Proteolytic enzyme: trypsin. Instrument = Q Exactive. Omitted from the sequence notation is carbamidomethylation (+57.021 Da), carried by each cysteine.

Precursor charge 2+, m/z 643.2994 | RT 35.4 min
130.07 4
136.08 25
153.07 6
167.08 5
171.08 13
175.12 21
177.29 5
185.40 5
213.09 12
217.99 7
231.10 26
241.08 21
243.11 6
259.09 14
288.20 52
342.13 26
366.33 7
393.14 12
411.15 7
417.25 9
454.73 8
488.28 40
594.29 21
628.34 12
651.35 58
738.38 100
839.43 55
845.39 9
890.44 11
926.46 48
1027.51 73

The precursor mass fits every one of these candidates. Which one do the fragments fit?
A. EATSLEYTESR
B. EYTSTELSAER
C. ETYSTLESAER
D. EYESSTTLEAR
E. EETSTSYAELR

It is E, EETSTSYAELR. Match counts for b and y ions: 1 for A, 1 for B, 2 for C, 2 for D and 10 for E.

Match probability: 99%
Ion assignments: y1 +R 175.12 | y2 +L 288.20 | y3 +E 417.25 | y4 +A 488.28 | y5 +Y 651.35 | y6 +S 738.38 | y7 +T 839.43 | y8 +S 926.46 | y9 +T 1027.51 | b2 +EE 259.09 | y8-H2O 2+ 454.73 | b2-H2O 241.08 | b3-H2O 342.13 | a2 231.10 | Y immonium 136.08